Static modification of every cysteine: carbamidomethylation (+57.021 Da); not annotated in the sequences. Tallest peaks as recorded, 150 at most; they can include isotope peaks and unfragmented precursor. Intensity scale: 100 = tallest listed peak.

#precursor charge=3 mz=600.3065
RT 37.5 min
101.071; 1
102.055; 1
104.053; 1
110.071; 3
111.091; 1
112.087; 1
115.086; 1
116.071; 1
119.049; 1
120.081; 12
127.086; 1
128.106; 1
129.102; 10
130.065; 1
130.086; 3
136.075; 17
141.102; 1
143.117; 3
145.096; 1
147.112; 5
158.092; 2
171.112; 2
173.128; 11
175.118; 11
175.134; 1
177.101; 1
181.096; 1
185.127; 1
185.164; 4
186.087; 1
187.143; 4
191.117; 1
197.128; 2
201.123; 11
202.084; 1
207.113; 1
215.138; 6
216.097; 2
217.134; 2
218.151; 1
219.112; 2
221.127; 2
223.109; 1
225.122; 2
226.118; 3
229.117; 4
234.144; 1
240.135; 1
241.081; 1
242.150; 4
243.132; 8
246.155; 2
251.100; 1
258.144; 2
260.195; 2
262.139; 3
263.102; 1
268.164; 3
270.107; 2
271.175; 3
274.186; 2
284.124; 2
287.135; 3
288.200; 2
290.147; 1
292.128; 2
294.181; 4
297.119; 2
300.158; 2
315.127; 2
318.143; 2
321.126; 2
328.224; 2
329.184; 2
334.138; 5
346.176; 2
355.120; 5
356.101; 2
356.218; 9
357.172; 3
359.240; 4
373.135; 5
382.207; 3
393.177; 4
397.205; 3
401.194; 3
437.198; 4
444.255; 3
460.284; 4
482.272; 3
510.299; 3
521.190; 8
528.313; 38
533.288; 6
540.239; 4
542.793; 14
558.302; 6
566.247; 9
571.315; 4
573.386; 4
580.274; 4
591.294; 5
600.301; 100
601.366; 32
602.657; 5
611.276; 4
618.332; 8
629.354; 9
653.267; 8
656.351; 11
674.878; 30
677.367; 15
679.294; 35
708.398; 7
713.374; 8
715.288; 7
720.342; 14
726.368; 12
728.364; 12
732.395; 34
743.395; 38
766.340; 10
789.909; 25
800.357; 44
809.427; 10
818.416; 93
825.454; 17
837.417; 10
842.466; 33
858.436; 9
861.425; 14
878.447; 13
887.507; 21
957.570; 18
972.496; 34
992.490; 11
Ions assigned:
m/z 175.118: y1 +R
m/z 288.200: y2 +L
m/z 359.240: y3 +A
m/z 460.284: y4 +T
m/z 708.398: y6 +TF
m/z 618.332: y10^2
m/z 674.878: y11^2 +L
m/z 732.395: y12^2 +D
m/z 789.909: y13^2 +D
m/z 818.416: y14^2 +G
m/z 158.092: y1-NH3
m/z 271.175: y2-NH3
m/z 600.301: precursor^3
m/z 102.055: imm E
m/z 112.087: imm R-NH3
m/z 120.081: imm F
m/z 136.075: imm Y
Peptide: YGDDLLREETFTALR [99%]
Modifications: none; Chemical formula: C79H123N21O27; Monoisotopic mass: 1797.8897 Da; Mass error: +4.4 ppm; Protein match: Serine/threonine-protein kinase TOR (PPAR00522_LOCUS12789, A0A7S0V0L0); Measured neutral mass: 1797.898 Da; Residues the ladder does not order: L6-E9, T10-F11

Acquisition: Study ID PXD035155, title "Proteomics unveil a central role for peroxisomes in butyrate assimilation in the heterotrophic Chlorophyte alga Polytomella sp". The origin of the sample is Polytomella sp. SAG 198.80. Sample details: strain: SAG 198.80; material: cells; medium: HBP medium with butyrate (1 gC/L); time: exponential growth phase. The protein sample was treated with trypsin for digestion. The mass spectrometer was Q Exactive HF.